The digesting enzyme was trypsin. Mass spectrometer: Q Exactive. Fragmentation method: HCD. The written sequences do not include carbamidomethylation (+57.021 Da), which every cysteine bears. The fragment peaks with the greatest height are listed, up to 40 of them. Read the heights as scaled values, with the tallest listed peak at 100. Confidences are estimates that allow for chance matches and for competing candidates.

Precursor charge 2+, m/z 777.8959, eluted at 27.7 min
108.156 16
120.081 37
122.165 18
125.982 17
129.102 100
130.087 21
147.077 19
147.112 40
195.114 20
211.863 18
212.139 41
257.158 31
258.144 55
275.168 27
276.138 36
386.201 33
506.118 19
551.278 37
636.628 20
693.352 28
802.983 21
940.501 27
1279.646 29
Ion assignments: y1 147.112; y2 275.168; y4 551.278; y6 693.352; y11 1279.646; b2 276.138; y1-H2O 129.102; y1-NH3 130.087; y2-H2O 257.158; y2-NH3 258.144; y3-H2O 386.201; b2-CH4SO 212.139; b9-CH4SO 940.501; imm. F 120.081
Sequences that fit: {"KM[Oxidation]KDTELAAFEQK": "fairly high"}
Formula: C67H111N17O23S; Calculated monoisotopic mass: 1553.7759 Da; Precursor mass error: +0.8 ppm; Neutral mass: 1553.777 Da; Order not shown by the fragments: K1-M2, K3-L7, F10-E11